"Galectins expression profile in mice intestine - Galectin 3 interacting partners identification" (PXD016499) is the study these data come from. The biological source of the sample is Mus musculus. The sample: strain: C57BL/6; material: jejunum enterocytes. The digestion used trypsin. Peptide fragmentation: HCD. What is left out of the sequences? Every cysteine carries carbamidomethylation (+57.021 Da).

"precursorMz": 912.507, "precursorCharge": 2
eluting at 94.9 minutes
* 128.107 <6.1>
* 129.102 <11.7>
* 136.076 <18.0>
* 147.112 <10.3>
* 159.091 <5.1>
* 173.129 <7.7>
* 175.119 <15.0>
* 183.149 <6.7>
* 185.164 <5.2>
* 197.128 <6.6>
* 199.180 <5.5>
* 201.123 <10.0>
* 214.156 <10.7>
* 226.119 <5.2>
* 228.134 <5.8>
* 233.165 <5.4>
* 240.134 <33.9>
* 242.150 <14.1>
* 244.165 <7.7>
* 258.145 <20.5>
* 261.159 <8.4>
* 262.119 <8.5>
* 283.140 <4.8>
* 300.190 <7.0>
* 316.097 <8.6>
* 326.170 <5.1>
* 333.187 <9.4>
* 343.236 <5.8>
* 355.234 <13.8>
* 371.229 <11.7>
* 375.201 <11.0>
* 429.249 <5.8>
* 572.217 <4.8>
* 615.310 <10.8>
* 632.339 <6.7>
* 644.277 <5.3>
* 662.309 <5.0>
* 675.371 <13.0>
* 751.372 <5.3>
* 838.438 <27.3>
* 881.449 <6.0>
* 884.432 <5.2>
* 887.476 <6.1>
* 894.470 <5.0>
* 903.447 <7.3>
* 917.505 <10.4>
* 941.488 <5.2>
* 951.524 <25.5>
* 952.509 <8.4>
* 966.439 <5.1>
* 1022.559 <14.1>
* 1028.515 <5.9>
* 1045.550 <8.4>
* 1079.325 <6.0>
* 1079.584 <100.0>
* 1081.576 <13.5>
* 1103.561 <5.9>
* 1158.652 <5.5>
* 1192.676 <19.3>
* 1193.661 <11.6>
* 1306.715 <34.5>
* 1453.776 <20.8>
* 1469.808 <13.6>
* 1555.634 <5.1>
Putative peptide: ASVLFNIGALYTQIGTR
Reliability: 99%
Modified residues: none | Molecular formula: C83H134N22O24 | Share of listed intensity explained: 65% | Bonds covered: 11 of 16 | From protein: Rhophilin-2 (Rhpn2, Q8BWR8) | Organism: Mus musculus | Precursor neutral mass: 1822.999 Da | Order taken from the database: A1-V3, T12-I14, G15-T16
Annotation:
136.076	immonium Y
175.119	y1
214.156	int(QI-CO)
228.134	int(NI)
233.165	int(LF-CO)
240.134	b3-H2O
242.150	int(QI)
258.145	b3
261.159	int(LF)
262.119	int(FN)
300.190	int(SVL)
333.187	y3
343.236	a4
355.234	int(IGAL)
371.229	b4
375.201	int(LFN)
429.249	y4-NH3
615.310	b6-NH3
632.339	b6
675.371	y6
838.438	y7
951.524	y8
1022.559	y9
1079.584	y10
1192.676	y11
1306.715	y12
1453.776	y13
Likely co-fragmented peptide: RNDFQLIGIQDGYLSLLQDSGEVR, 3+, precursor 912.80. Ions: y6 662.309, b7 887.476, y8 903.447, y10 1103.561